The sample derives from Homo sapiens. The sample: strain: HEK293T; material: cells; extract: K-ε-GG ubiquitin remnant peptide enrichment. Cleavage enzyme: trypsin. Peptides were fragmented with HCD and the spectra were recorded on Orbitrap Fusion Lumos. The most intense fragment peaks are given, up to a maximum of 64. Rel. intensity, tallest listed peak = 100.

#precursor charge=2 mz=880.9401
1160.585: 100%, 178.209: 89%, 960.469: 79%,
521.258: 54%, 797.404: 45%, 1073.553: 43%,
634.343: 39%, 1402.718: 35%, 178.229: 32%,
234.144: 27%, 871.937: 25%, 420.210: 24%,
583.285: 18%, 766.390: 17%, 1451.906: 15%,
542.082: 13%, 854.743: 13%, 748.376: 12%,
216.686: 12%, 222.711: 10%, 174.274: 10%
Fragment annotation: y(2) 234.144; y(4) 420.210; y(5) 521.258; y(6) 634.343; y(7) 797.404; y(8) 960.469; y(9) 1073.553; y(10) 1160.585; y(11) 1402.718; b(4)-H2O 583.285; precursor-H2O++ 871.937
Possible peptides:
  ETQK[GG]SIYYITGESK, probability 0.99
Matched intensity: 69% | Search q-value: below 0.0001 | Protein: Heat shock protein HSP 90-beta (HSP90AB1, P08238) | Residues: 478-491 | Species: Homo sapiens